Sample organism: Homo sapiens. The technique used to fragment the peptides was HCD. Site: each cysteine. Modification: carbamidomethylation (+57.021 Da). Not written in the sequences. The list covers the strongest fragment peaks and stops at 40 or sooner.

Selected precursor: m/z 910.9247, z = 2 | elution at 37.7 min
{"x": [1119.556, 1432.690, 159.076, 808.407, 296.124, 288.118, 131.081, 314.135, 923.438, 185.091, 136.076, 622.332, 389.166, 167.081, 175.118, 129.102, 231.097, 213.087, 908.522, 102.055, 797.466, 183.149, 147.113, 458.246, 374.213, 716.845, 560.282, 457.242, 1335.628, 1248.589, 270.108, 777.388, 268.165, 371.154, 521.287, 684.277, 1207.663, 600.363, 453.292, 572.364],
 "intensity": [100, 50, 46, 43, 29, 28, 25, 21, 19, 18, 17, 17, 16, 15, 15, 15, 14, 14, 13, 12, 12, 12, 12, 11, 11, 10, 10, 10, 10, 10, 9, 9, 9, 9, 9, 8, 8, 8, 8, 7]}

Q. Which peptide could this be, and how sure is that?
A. {"SAETPSEPVDWTFAQR": "confident"}

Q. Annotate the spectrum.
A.
ion	m/z
imm E	102.055
a2	131.081
b2	159.076
int PS-H2O	167.081
y1	175.118
int PS	185.091
int ET-H2O	213.087
int ET	231.097
b3-H2O	270.108
b3	288.118
int PSE-H2O	296.124
int PSE	314.135
b4-H2O	371.154
y3	374.213
b4	389.166
y4	521.287
y9 2+	560.282
y5	622.332
b7-H2O	684.277
y12 2+	716.845
y6	808.407
y7	923.438
y9	1119.556
y10	1248.589
y11	1335.628
y12	1432.690

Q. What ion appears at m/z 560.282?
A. m/z 560.282: y9 2+, the last 9 residues (PVDWTFAQR), charge 2+.

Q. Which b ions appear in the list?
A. b2, b3 and b4.

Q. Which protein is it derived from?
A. Kinesin-like protein KIF1B (KIF1B, O60333), residues 649 to 664.